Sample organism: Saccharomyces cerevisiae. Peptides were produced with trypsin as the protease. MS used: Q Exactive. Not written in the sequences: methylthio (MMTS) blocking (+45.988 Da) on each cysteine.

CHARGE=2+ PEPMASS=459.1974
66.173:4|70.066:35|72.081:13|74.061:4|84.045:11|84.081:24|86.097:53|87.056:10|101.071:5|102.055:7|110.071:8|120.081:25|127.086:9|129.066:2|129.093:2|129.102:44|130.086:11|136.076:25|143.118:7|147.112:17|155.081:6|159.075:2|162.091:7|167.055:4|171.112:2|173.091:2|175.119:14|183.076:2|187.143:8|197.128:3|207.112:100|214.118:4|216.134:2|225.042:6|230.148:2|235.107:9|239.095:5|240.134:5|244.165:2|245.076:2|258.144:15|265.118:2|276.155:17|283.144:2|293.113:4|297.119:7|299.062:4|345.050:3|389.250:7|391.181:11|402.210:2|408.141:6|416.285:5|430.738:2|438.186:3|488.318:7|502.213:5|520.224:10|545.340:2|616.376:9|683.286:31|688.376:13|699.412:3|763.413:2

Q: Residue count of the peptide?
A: Number of residues: 7.

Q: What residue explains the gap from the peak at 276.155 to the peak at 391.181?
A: The step is 115.026; aspartate (D) has residue mass 115.027 and matches it.

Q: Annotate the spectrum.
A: immonium E-H2O = 84.045 | immonium K-NH3 = 84.081 | immonium E = 102.055 | immonium F = 120.081 | y_1-H2O = 129.102 | y_1-NH3 = 130.086 | immonium Y = 136.076 | y_1 = 147.112 | a_2 = 207.112 | b_2 = 235.107 | int(ED) = 245.076 | y_2-H2O = 258.144 | int(YE-CO) = 265.118 | y_2 = 276.155 | int(YE) = 293.113 | y_3 = 391.181 | int(YED) = 408.141 | y_4-H2O = 502.213 | y_4 = 520.224 | y_5 = 683.286

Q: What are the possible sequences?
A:
  SFYEDEK - 99%
Another precursor seems to contribute: GPM[+15.9949]QVLTR/2 at m/z 459.25, with b_2 = 155.081 | y_1 = 175.119 | y_3 = 389.250 | y_4 = 488.318 | y_5 = 616.376 | y_6 = 763.413